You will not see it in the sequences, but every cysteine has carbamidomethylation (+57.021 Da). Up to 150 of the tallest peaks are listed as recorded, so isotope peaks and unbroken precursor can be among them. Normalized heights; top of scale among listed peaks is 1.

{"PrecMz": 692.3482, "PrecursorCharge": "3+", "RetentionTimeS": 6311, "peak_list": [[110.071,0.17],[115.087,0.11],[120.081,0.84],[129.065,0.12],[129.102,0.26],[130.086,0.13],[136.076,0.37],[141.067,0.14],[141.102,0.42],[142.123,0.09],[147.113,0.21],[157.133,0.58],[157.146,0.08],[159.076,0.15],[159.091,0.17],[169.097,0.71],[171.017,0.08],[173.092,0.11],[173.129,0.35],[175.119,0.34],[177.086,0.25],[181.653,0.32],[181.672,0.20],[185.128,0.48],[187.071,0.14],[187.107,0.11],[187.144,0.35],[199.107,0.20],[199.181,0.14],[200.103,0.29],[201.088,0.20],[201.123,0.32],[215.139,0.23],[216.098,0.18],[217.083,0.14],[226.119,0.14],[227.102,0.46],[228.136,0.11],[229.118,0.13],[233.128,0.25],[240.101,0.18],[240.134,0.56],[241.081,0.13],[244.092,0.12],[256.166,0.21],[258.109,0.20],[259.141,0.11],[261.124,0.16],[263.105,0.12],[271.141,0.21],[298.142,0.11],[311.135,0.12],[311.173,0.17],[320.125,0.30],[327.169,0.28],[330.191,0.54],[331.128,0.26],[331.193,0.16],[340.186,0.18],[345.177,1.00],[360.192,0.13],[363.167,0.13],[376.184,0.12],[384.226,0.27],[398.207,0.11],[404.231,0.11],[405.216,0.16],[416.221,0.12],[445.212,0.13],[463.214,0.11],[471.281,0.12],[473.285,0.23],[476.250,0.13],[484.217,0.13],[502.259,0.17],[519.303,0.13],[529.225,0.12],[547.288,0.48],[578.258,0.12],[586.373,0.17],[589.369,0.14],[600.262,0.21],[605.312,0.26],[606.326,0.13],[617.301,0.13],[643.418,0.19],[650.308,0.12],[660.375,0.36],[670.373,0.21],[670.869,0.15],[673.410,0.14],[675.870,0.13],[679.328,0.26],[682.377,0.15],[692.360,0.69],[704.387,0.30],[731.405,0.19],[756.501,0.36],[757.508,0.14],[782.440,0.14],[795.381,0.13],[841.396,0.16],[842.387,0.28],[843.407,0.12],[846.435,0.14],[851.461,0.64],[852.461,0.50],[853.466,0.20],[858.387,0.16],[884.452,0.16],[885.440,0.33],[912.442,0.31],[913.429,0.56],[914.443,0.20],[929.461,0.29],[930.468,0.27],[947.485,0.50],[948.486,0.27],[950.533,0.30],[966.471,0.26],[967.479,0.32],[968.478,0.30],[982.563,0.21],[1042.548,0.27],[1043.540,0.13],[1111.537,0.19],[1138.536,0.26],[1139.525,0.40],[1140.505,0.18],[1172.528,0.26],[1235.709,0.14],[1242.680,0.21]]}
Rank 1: ALAQYLADTLAEEQAAAPAAS
Match confidence: 0.99
Lower-ranked matches: none
PTMs: none | Formula: C90H143N23O33 | Precursor error: +0.4 ppm | Precursor neutral mass: 2074.023 Da | Order taken from the database: A1-L2, L10-A17, P18-A19, A20-S21
What each peak is:
| m/z | ion |
|---|---|
| 136.076 | imm Y |
| 157.133 | a2 |
| 159.076 | y2-H2O |
| 177.086 | y2 |
| 185.128 | b2 |
| 240.134 | internal AAP |
| 256.166 | b3 |
| 271.141 | internal QAA |
| 311.173 | internal AAAP |
| 327.169 | y4-H2O |
| 345.177 | y4 |
| 363.167 | internal AQY |
| 384.226 | b4 |
| 398.207 | y5-H2O |
| 405.216 | internal QYL |
| 476.250 | internal LAQY |
| 547.288 | b5 |
| 660.375 | b6 |
| 731.405 | b7 |
| 846.435 | b8 |
| 947.485 | b9 |
| 948.486 | b9 13C |
| 1042.548 | b10-H2O |
| 1111.537 | y12-NH3 |

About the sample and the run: The sample is from Mycobacterium tuberculosis H37Rv. Peptides were generated by digestion with trypsin. Mass spectrometer: Orbitrap Eclipse.